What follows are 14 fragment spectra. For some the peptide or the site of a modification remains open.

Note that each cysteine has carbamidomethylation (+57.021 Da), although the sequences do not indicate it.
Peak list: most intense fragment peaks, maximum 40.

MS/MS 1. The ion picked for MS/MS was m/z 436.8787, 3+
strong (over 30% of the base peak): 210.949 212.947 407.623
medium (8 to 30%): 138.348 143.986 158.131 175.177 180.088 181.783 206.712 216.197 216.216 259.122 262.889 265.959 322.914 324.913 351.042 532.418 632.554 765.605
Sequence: DRSASATYYFK
Reliability: 60%
Peak labels: b3++ at 180.09, b5++ at 259.12

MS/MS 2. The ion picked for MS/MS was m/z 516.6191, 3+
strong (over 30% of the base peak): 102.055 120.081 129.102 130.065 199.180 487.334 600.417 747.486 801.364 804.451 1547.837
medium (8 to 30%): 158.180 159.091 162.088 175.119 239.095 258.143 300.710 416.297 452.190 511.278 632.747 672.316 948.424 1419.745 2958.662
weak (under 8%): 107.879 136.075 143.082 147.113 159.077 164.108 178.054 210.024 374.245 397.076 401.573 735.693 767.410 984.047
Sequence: KADVEEEFLALRK
Reliability: 99%
Peak labels: imm E at 102.06, imm F at 120.08, y1-H2O at 129.10, y1 at 147.11, y5++ at 300.71, y6++ at 374.25, y3 at 416.30, y4 at 487.33, y5 at 600.42, b6 at 672.32, y6 at 747.49, b7 at 801.36, b8 at 948.42, y12 at 1419.75, precursor at 1547.84

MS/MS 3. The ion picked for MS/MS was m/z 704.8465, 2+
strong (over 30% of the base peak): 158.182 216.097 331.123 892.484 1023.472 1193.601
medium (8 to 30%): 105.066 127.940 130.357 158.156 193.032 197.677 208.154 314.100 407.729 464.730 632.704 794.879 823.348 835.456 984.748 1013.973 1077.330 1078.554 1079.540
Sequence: SQDWGSAGLGGVFK
Reliability: 90%
Peak labels: b2 at 216.10, b3-NH3 at 314.10, b3 at 331.12, y9 at 835.46, y10 at 892.48, y11 at 1078.55, y12 at 1193.60

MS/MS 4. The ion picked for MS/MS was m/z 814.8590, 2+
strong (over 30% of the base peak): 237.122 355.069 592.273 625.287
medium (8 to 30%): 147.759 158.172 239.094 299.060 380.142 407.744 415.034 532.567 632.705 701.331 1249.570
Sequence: TYDPSGDSTLPTCSK
Reliability: 60%
Peak labels: a2 at 237.12, b3 at 380.14, y5 at 592.27, y12++ at 625.29, y12 at 1249.57

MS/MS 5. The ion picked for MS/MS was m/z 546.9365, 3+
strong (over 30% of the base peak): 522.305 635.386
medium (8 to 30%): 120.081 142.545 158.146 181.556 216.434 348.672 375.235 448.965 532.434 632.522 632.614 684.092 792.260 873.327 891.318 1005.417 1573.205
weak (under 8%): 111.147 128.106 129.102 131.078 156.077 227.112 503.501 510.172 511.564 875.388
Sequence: ESYHDCVLLFLSR
Reliability: 90%
Peak labels: imm F at 120.08, y3 at 375.24, y4 at 522.31, y5 at 635.39, b6 at 792.26, b7-H2O at 873.33, b7 at 891.32

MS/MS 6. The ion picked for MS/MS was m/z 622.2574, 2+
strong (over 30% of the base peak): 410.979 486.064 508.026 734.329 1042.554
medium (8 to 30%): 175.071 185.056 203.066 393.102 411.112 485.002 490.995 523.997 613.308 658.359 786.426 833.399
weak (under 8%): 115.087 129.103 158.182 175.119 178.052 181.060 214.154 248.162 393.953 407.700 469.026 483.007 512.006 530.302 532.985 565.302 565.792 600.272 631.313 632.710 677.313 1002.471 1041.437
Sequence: SDSWVEM[Oxidation]AM[Oxidation]R
Reliability: 60%
Peak labels: a2 at 175.07, y1 at 175.12, b2-H2O at 185.06, b2 at 203.07, y8 at 1041.44

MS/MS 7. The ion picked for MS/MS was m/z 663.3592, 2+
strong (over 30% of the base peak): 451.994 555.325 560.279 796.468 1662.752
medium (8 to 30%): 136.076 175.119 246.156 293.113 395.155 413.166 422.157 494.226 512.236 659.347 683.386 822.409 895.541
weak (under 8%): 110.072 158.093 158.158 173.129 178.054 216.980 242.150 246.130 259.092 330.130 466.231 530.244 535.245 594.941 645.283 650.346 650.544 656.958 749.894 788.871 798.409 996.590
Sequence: EEATVLQPPVSR
Reliability: 99%
Peak labels: y1-NH3 at 158.09, y1 at 175.12, internal-LQ at 242.15, b2 at 259.09, b3 at 330.13, b4-H2O at 413.17, b5-H2O at 512.24, b5 at 530.24, y5 at 555.33, y6 at 683.39, y7 at 796.47, y8 at 895.54, y9 at 996.59

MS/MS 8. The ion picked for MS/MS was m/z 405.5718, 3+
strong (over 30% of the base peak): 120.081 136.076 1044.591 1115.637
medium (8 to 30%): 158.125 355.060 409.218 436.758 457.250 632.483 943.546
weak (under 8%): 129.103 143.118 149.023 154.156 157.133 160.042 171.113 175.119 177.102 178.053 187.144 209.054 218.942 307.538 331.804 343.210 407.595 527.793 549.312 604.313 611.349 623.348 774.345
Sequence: VATAYRPPALR
Reliability: 98%
Peak labels: imm Y at 136.08, a2 at 143.12, b2 at 171.11, y1 at 175.12, y7++ at 436.76, y10-H2O++ at 549.31, y8 at 943.55, y9 at 1044.59, y10 at 1115.64

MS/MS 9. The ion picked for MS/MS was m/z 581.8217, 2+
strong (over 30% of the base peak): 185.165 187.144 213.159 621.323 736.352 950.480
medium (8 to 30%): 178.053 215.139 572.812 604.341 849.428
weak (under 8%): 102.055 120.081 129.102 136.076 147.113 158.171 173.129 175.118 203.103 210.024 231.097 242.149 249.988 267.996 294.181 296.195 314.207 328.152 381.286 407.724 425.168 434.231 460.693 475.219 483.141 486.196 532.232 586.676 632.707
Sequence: VLTIDPTEFK
Reliability: 99%
Peak labels: imm E at 102.06, imm F at 120.08, y1-H2O at 129.10, y1 at 147.11, a2 at 185.17, internal-LT-CO at 187.14, internal-TE-CO at 203.10, b2 at 213.16, internal-LT at 215.14, internal-TE at 231.10, y2 at 294.18, b3-H2O at 296.20, b3 at 314.21, internal-PTE at 328.15, internal-PTEF at 475.22, precursor-H2O++ at 572.81, y5 at 621.32, y6 at 736.35, y7 at 849.43, y8 at 950.48

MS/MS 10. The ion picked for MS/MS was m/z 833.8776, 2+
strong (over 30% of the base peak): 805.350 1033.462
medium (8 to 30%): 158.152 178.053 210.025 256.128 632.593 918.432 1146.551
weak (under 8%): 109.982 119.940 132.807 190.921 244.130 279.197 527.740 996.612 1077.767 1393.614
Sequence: VSSSCLDLPDSTEEK
Reliability: 90%
Peak labels: b3-H2O at 256.13, y7 at 805.35, y8 at 918.43, y9 at 1033.46, y10 at 1146.55, y12 at 1393.61

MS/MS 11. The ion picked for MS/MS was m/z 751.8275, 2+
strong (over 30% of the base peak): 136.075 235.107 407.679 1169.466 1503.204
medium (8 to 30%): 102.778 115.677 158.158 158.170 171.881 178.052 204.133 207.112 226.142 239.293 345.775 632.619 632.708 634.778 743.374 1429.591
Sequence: YAVGEECDFEVGK
Reliability: 90%
Peak labels: imm Y at 136.08, y2 at 204.13, a2 at 207.11, b2 at 235.11, y11++ at 634.78, y10 at 1169.47

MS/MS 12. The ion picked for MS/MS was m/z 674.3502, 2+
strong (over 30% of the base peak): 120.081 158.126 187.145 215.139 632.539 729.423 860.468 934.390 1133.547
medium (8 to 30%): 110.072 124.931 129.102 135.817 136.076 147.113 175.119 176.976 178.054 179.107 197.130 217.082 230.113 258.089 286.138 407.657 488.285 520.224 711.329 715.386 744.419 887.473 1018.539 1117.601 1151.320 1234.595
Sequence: ITDGTMLQAIER
Reliability: 99%
Peak labels: y1 at 175.12, a2 at 187.15, b2-H2O at 197.13, b2 at 215.14, internal-TD at 217.08, y4 at 488.29, y6 at 729.42, y7 at 860.47, y9 at 1018.54, y10 at 1133.55, y11 at 1234.60

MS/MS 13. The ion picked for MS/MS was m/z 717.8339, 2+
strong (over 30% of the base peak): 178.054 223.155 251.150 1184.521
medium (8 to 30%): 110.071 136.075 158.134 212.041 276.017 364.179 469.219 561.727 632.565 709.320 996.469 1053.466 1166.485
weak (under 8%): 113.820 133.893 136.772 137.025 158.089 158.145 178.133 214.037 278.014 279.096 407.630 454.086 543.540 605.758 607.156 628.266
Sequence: HIMGQNVADYMR
Reliability: 90%
Peak labels: imm H at 110.07, imm Y at 136.08, a2 at 223.16, b2 at 251.15, internal-DY at 279.10, b3-H2O at 364.18, y3 at 469.22, precursor-NH3++ at 709.32, y8 at 996.47, y9 at 1053.47, y10-H2O at 1166.49, y10 at 1184.52

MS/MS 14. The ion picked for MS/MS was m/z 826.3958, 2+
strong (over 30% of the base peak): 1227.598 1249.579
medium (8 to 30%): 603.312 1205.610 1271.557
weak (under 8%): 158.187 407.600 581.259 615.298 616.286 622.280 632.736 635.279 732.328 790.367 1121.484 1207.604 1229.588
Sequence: TKGFPGADMSGSLNNR
Reliability: 60%
Peak labels: y5 at 603.31, b13-H2O++ at 616.29, y11 at 1121.48, b13 at 1249.58

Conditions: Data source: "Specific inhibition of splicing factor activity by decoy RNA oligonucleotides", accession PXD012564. Material from Homo sapiens was analysed. Proteolysis: trypsin. Tandem mass spectra were obtained on Q Exactive. Processing: isotope clusters collapsed and converted to charge 1; other peaks left as measured.